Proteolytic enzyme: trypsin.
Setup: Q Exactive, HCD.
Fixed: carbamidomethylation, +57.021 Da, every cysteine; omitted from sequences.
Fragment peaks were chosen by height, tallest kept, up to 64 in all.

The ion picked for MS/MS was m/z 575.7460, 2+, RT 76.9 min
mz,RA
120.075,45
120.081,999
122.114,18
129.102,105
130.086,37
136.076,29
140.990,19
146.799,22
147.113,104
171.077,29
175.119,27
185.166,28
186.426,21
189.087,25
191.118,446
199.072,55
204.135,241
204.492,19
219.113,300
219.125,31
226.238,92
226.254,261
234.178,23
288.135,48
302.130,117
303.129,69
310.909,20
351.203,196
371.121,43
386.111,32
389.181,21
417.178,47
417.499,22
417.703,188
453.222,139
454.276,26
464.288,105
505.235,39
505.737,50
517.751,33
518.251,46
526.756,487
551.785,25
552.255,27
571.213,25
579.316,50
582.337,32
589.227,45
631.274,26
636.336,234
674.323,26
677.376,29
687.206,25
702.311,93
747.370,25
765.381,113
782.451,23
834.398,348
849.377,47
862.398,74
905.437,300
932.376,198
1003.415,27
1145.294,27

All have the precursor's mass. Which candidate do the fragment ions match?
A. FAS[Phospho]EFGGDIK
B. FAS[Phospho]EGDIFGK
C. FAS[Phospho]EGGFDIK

Option B.

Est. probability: 0.99
Identified fragments:
m/z 120.081: Imm-F
m/z 129.102: y1-H2O
m/z 130.086: y1-NH3
m/z 147.113: y1
m/z 191.118: a2
m/z 204.135: y2
m/z 219.113: b2
m/z 288.135: b3-H3PO4
m/z 351.203: y3
m/z 386.111: b3
m/z 417.178: b4-H3PO4
m/z 417.703: y8-H3PO4++
m/z 453.222: y9-H3PO4++
m/z 464.288: y4
m/z 526.756: p-H3PO4++
m/z 579.316: y5
m/z 589.227: b6-H3PO4
m/z 636.336: y6
m/z 687.206: b6
m/z 702.311: b7-H3PO4
m/z 747.370: y7-H2O
m/z 765.381: y7
m/z 834.398: y8-H3PO4
m/z 849.377: b8-H3PO4
m/z 905.437: y9-H3PO4
m/z 932.376: y8
m/z 1003.415: y9